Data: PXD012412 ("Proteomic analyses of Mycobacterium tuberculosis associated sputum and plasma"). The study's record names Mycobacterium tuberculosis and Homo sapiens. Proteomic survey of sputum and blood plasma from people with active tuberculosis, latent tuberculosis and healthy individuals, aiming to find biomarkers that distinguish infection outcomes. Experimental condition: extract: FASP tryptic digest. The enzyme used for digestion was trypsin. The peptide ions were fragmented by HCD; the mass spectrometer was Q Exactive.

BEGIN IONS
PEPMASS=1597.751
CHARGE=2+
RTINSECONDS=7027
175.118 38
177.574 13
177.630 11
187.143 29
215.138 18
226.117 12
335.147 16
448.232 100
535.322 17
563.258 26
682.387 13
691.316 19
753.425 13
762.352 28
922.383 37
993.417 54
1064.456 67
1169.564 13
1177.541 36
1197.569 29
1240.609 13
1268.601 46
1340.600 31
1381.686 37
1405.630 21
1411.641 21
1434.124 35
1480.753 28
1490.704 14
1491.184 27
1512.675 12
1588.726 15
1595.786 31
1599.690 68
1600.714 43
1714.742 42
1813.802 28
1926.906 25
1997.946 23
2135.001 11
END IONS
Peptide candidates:
1. TLLGPAFAEC[+57.0215]HALVDSTAYLAAC[+57.0215]AQDLC[+57.0215]R - confident
Modified residues: carbamidomethylation on C10, carbamidomethylation on C23 and carbamidomethylation on C28 | Explained intensity: 81% | Measured neutral mass: 3193.487 Da
Fragment ions:
m/z 175.118: y1
m/z 187.143: a2
m/z 215.138: b2
m/z 226.117: int GPA
m/z 335.147: y2
m/z 448.232: y3
m/z 535.322: b6-H2O
m/z 563.258: y4
m/z 682.387: b7-H2O
m/z 691.316: y5
m/z 753.425: b8-H2O
m/z 762.352: y6
m/z 922.383: y7
m/z 993.417: y8
m/z 1064.456: y9
m/z 1169.564: a11
m/z 1177.541: y10
m/z 1197.569: b11
m/z 1240.609: a12
m/z 1268.601: b12
m/z 1340.600: y11
m/z 1381.686: b13
m/z 1405.630: y25 2+
m/z 1411.641: y12
m/z 1480.753: b14
m/z 1512.675: y13
m/z 1595.786: b15
m/z 1714.742: y15
m/z 1813.802: y16
m/z 1926.906: y17
m/z 1997.946: y18
m/z 2135.001: y19